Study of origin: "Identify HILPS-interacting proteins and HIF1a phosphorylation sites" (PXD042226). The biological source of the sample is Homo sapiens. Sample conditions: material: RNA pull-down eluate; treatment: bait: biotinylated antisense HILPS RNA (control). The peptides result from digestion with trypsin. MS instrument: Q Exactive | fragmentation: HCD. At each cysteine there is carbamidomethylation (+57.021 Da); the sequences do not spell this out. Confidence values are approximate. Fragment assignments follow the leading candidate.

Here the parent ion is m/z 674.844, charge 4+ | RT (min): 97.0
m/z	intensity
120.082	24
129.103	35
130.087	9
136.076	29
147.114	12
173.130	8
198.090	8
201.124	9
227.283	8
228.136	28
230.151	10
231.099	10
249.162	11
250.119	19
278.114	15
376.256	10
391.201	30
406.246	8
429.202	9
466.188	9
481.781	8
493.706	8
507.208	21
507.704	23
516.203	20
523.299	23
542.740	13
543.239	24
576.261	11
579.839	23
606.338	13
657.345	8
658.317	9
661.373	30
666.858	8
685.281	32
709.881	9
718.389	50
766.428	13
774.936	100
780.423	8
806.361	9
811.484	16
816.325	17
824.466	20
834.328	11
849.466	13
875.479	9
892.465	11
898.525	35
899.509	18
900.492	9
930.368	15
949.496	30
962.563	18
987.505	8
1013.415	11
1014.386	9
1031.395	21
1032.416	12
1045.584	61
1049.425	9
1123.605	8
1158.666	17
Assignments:
ion	m/z
y1 +K	147.11
y3 +TK	376.26
y7	811.48
y7++	406.25
y8 +S	898.53
y9 +F	1045.58
y9++	523.30
y10 +I	1158.67
y10++	579.84
y11++ +Y	661.37
y12++ +N	718.39
y13++ +L	774.94
y14++ +V	824.47
b7	834.33
b9 +NT	1049.43
y1-H2O	129.10
y1-NH3	130.09
y12-NH3++	709.88
y13-NH3++	766.43
b6-H2O	685.28
b7-H2O	816.33
b8-H2O	930.37
b8-NH3++	466.19
b9-H2O	1031.40
b9-NH3	1032.42
b9-H2O++	516.20
a2	231.10
int. TV-CO	173.13
int. TV	201.12
int. LN	228.14
int. TK	230.15
int. NY-CO	250.12
int. NY	278.11
int. LNY	391.20
imm. F	120.08
imm. Y	136.08
Peptide: EENKSDMNTVLNYIFSHAQVTKK
Probability correct: 99%
Competing matches: n/a
Mods: none
Monoisotopic mass: 2695.3276 Da
Share of listed intensity explained: 70%
Cleavages seen: 11 of 22
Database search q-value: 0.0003
Observed mass: 2695.347 Da
Residues whose order the peaks leave open: E1-M7, N8-T9, H17-V20, T21-K22